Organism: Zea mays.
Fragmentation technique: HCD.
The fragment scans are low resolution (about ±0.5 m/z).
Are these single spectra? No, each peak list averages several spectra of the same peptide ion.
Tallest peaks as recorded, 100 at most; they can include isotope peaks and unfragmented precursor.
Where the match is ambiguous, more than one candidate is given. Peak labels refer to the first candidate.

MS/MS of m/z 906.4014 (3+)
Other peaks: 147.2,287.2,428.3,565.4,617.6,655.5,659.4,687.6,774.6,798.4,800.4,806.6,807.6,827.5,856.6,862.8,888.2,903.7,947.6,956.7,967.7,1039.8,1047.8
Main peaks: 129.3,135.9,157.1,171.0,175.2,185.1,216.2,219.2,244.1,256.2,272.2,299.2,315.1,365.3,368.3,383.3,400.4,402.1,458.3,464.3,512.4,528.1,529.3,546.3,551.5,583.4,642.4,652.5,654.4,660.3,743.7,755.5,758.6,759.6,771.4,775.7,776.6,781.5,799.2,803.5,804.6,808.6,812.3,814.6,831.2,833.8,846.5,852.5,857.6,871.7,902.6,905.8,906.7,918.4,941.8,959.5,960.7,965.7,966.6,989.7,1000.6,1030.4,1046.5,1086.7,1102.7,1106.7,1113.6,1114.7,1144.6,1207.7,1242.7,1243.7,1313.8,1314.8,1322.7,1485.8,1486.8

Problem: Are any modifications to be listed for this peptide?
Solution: No modification to report.

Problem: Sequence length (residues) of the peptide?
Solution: Peptide length = 25 residues.

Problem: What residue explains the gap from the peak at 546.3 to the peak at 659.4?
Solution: Gap: 113.1 | Match: leucine or isoleucine (L/I) | Residue mass: 113.1

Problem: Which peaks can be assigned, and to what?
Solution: 175.2 (y1), 219.2 (a2), 383.3 (y3), 512.4 (y4), 529.3 (b6-NH3), 546.3 (b6), 583.4 (y5), 654.4 (y6), 655.5 (y6 M+1), 659.4 (b7), 743.7 (y13^2+), 755.5 (y7), 771.4 (b8-NH3), 806.6 (b15^2+), 807.6 (y14^2+), 871.7 (y15^2+), 902.6 (y8), 903.7 (y8 M+1), 959.5 (y9), 960.7 (y9 M+1), 965.7 (y17^2+), 1086.7 (y19^2+), 1106.7 (y10), 1207.7 (y11 or y22^2+), 1322.7 (y12), 1485.8 (y13), 1486.8 (y13 M+1)

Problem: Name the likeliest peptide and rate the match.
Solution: DMGGNALETSQQYDTFGFTAAEHAR - 99%

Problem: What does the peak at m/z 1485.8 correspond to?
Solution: The peak at m/z 1485.8 comes from y13, that is, the last 13 residues (YDTFGFTAAEHAR), charge 1+.

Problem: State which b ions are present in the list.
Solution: b6, b7 and b15.